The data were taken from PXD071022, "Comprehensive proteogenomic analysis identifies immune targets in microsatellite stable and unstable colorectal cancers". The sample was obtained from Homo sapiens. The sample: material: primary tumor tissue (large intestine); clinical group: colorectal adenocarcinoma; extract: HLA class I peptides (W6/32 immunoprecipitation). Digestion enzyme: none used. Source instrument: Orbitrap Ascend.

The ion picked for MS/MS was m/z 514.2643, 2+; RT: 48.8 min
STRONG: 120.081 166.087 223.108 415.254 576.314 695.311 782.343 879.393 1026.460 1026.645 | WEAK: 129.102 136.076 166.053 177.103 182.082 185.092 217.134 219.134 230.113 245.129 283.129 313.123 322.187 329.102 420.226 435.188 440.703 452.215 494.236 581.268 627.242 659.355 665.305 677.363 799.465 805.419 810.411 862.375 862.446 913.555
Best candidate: KYQGVTQGF
Est. probability: 99%
Mods: none; Elemental formula: C47H70N12O14; Backbone bonds with an ion: 5 of 8; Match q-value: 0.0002; Protein match: WD repeat-containing protein 26 (WDR26, Q9H7D7); Species: Homo sapiens; Order taken from the database: K1-Q3, G4-V5
Matched peaks: imm(F) at 120.08, imm(Y) at 136.08, y1 at 166.09, y2 at 223.11, b3 at 420.23, y4-NH3 at 435.19, y4 at 452.22, b5 at 576.31, b6-H2O at 659.36, b6 at 677.36, b7 at 805.42, b8 at 862.45
Probable second peptide in the scan: FPSNSGDRF, 2+, precursor 513.74. Ions: b2 at 245.13, y2 at 322.19, y4 at 494.24, y5 at 581.27, y6 at 695.31, y7 at 782.34, y8 at 879.39